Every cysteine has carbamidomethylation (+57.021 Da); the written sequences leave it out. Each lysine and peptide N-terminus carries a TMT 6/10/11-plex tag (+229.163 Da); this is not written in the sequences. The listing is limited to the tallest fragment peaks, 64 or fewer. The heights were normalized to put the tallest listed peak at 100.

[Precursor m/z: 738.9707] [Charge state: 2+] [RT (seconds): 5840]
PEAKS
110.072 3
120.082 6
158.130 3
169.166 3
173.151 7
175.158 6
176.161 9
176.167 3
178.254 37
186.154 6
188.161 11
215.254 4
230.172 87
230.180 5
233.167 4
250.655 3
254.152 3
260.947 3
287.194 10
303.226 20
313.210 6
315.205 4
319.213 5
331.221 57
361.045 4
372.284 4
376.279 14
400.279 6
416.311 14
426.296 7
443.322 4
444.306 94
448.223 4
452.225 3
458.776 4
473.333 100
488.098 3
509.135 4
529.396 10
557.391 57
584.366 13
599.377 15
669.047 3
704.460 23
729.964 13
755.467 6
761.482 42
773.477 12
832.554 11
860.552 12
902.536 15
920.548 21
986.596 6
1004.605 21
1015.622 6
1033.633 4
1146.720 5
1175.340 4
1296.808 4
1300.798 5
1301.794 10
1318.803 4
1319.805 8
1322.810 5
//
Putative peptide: none found
Measured neutral mass: 1475.927 Da

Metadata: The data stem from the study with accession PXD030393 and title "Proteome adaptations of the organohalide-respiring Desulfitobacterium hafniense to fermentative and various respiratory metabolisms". Source organism: Desulfitobacterium hafniense DCB-2. Protein cleavage by trypsin. Mass spectrometer: Orbitrap Fusion Lumos. Fragmentation method: HCD.